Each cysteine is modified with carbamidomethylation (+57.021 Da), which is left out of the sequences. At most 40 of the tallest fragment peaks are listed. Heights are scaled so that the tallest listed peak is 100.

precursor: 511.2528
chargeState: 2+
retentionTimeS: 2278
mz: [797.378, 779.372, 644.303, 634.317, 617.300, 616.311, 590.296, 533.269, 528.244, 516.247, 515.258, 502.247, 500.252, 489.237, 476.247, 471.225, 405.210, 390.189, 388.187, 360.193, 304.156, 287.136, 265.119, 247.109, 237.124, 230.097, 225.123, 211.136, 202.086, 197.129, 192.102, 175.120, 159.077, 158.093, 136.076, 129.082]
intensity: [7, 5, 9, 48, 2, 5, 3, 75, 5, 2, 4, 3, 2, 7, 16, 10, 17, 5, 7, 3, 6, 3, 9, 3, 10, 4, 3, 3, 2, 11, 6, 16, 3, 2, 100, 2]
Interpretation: (-17.03)-QLYTGATER
Confidence: very high
Other candidates: n/a
Elemental formula: C44H68N12O16
Calculated mass: 1020.4876 Da
Matched intensity: 92%
Backbone bonds with an ion: 7 of 8
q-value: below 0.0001
Protein: Citrate synthase (gltA, Q57CZ1)
Location: 413-421
Taxon: Brucella abortus
Order not fixed by the main ion series: Q1-L2
Assignments: 175.120 [y1]; 304.156 [y2]; 405.210 [y3]; 476.247 [y4]; 533.269 [y5]; 634.317 [y6]; 797.378 [y7]; 225.123 [b2]; 388.187 [b3]; 489.237 [b4]; 617.300 [b6]; 158.093 [y1-NH3]; 287.136 [y2-NH3]; 515.258 [y5-H2O]; 516.247 [y5-NH3]; 616.311 [y6-H2O]; 779.372 [y7-H2O]; 390.189 [y7-H2O++]; 471.225 [b4-H2O]; 528.244 [b5-H2O]; 197.129 [a2]; 360.193 [a3]; 502.247 [p-H2O++]; 159.077 [internal TG]; 237.124 [internal YT-CO]; 247.109 [internal YT-H2O]; 265.119 [internal YT]; 136.076 [Y immonium]

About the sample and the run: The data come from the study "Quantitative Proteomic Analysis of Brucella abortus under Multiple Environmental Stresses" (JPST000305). Sample origin: Brucella abortus. Sample details: strain: 104-M; material: cells. Proteolysis was carried out with trypsin. Source instrument: Q Exactive.